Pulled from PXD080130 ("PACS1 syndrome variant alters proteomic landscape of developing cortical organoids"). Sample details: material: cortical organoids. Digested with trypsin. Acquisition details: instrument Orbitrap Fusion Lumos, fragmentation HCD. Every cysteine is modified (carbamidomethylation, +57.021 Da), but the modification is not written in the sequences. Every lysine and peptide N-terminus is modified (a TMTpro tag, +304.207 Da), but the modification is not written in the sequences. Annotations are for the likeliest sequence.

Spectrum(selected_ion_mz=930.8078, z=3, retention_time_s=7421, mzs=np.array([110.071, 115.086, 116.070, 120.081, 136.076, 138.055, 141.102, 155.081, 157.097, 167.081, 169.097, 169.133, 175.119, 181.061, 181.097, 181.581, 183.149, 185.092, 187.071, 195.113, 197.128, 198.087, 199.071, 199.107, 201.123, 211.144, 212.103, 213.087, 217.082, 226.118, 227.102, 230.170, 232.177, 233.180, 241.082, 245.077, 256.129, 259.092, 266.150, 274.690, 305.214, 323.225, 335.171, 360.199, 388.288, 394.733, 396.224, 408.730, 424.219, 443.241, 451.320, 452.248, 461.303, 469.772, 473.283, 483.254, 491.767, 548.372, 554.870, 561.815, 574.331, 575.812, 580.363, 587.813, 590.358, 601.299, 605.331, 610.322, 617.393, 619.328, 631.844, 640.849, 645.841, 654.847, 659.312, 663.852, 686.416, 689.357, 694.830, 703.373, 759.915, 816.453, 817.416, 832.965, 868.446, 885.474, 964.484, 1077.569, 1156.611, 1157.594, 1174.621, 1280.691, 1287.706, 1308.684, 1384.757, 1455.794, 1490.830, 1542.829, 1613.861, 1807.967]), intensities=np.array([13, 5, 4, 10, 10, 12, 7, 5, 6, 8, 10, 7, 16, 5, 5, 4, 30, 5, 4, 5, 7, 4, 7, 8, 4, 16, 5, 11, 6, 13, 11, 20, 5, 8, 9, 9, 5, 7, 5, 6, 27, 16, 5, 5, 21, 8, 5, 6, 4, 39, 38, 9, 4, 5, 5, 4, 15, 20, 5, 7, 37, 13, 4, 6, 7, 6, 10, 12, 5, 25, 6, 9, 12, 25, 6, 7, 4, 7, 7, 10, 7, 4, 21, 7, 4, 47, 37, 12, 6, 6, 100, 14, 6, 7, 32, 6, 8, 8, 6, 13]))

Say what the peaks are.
[(175.119, "y1+"), (360.199, "y3+"), (473.283, "y4+"), (574.331, "y5+"), (689.357, "y6+"), (817.416, "y8+"), (964.484, "y9+"), (1077.569, "y10+"), (1174.621, "y11+"), (587.813, "y11++"), (1287.706, "y12+"), (1384.757, "y13+"), (1455.794, "y14+"), (1542.829, "y15+"), (1613.861, "y16+"), (1807.967, "y18+"), (590.358, "b2+"), (816.453, "b4+"), (408.730, "b4++"), (1156.611, "y11-H2O+"), (1157.594, "y11-NH3+"), (885.474, "b5-H3PO4+"), (443.241, "b5-H3PO4++"), (491.767, "b6-H3PO4++"), (575.812, "b8-H3PO4++"), (619.328, "b9-H3PO4++"), (659.312, "b9-H2O++"), (1308.684, "b10-H3PO4+"), (654.847, "b10-H3PO4++"), (694.830, "b10-H2O++"), (703.373, "b11-H3PO4++"), (759.915, "b12-H3PO4++"), (141.102, "int. PA-CO"), (169.097, "int. PA"), (183.149, "int. PI-CO"), (187.071, "int. AD"), (195.113, "int. PP"), (199.071, "int. DT-H2O"), (199.107, "int. EP-CO"), (211.144, "int. PI"), (217.082, "int. DT"), (227.102, "int. EP"), (256.129, "int. PAS"), (266.150, "int. PPA"), (424.219, "int. PPASA"), (601.299, "int. PLFGAD"), (120.081, "F immonium"), (305.214, "whole tag")]

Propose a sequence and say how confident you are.
REPES[Phospho]PPASAPIPLFGADTIGQR (prob. 0.99)

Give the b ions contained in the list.
b2 and b4.

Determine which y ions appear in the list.
y1, y3, y4, y5, y6, y8, y9, y10, y11, y12, y13, y14, y15, y16 and y18.

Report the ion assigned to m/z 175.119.
The ion observed at m/z 175.119 is y1+. It represents the last residue (R), charge 1+.

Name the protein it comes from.
Tetratricopeptide repeat protein 28 (TTC28, Q96AY4), residues 24 to 46.